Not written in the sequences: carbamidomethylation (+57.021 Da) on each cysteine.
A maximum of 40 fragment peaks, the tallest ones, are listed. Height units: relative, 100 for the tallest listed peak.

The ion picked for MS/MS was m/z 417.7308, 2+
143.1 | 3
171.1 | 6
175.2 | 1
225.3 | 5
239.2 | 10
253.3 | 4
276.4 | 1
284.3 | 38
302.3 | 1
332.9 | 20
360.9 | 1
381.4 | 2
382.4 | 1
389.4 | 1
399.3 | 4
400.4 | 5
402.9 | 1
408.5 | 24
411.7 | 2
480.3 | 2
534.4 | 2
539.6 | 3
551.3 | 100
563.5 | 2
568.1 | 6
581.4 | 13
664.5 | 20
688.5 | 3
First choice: GIIPFCK
Probability correct: 98%
Modifications: only the fixed ones; Neutral mass: 833.447 Da; Order taken from the database: G1-I2, F5-C6
Peak assignments: 143.1 = a2, 171.1 = b2, 284.3 = b3, 332.9 = y5^2, 381.4 = b4, 408.5 = precursor-18^2, 534.4 = y4-17, 551.3 = y4, 664.5 = y5, 688.5 = b6

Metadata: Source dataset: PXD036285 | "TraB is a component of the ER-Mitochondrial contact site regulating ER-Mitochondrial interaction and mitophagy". Source organism: Arabidopsis thaliana. Tandem affinity purification of a tagged ER protein (VAP27-1) from Arabidopsis cell suspension cultures to find interacting proteins, including the mitochondrial TraB family protein. Recorded for this sample: material: cell suspension culture; strain: PSB-D. enzyme=trypsin. Data were collected on LTQ Orbitrap Velos. The fragment scans are low resolution (about ±0.5 m/z).